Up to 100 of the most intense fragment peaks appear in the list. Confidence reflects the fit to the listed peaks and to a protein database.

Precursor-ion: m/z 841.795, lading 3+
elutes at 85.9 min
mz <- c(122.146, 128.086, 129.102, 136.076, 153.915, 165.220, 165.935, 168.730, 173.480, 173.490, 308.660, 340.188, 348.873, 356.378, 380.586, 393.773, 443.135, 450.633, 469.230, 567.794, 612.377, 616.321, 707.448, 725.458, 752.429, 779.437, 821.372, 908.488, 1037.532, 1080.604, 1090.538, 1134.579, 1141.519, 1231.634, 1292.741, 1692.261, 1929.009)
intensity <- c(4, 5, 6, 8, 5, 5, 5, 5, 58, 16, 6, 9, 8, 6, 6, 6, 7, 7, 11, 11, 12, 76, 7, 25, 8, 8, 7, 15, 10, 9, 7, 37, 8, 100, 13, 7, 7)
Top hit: LKAELGIPLEEVPPEEINYLTR
Probability correct: 90%
Close rivals: n/a
Mods: none | Formula: C115H187N27O36 | Intensity explained: 62% | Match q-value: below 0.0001 | Species: Homo sapiens
Annotation: [(1231.634, "y10"), (616.321, "y10^2"), (1134.579, "y9"), (725.458, "b7"), (908.488, "y7"), (1292.741, "b12"), (612.377, "b6"), (567.794, "y9^2"), (469.230, "internal-PLEE"), (1037.532, "y8"), (340.188, "internal-PLE"), (779.437, "y6"), (136.076, "imm Y"), (707.448, "b7-H2O")]

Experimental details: The material is from Homo sapiens. The study asks how the antiviral kinase PKR changes host glucose metabolism, and proposes that it phosphorylates and inhibits ribose 5-phosphate isomerase A (RPIA). In this proteomics part, split-Venus-tagged RPIA was co-expressed in PKR-suppressed HEK293 cells with either wild-type PKR or kinase-dead PKR (K296R). Complexes were captured by GFP-Trap to map phosphorylated residues. Sample conditions: strain: HEK293 (PKR suppressed); material: cells; time: 48 h after transfection; extract: GFP-Trap pull-down, tryptic digest. Proteolysis was carried out with trypsin. Instrument | Orbitrap Fusion.